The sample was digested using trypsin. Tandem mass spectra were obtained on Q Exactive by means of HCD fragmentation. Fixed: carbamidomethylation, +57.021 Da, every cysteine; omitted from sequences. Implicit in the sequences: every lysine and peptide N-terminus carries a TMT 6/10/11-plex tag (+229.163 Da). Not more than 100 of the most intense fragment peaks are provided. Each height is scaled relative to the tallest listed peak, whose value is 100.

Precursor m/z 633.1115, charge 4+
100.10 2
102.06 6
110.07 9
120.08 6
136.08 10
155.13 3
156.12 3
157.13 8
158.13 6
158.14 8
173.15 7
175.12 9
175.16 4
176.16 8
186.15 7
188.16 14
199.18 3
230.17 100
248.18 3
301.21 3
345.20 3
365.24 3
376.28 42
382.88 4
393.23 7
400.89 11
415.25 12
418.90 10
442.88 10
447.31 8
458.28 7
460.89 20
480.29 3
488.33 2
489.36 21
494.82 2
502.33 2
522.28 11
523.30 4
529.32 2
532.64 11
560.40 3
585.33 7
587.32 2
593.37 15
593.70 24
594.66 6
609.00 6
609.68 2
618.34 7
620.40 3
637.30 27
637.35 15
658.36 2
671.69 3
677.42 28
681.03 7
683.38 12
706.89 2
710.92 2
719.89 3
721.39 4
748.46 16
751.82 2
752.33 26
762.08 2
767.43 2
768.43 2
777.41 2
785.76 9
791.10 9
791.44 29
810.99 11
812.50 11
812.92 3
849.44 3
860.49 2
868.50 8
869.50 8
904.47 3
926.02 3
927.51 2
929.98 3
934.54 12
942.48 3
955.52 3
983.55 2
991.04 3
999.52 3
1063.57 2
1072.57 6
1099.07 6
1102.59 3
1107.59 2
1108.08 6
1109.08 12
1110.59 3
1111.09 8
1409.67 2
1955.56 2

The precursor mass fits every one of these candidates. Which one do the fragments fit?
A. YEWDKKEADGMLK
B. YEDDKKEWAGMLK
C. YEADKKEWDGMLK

The peptide is YEDDKKEWAGMLK (B).

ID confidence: 99%
Fragment ions: 376.28 y1 +K | 489.36 y2 +L | 620.40 y3 +M | 677.42 y4 +G | 748.46 y5 +A | 934.54 y6 +W | 1063.57 y7 +E | 710.92 y8^2 +K | 593.37 y9^3 +K | 393.23 b1 +Y | 522.28 b2 +E | 637.30 b3 +D | 752.33 b4 +D | 532.64 b7^3 +KKE | 594.66 b8^3 +W | 618.34 b9^3 +A | 955.52 b10^2 +G | 637.35 b10^3 | 681.03 b11^3 +M | 365.24 a1 | 102.06 imm. E | 136.08 imm. Y | 230.17 tag ion | 593.70 y9^3 isotope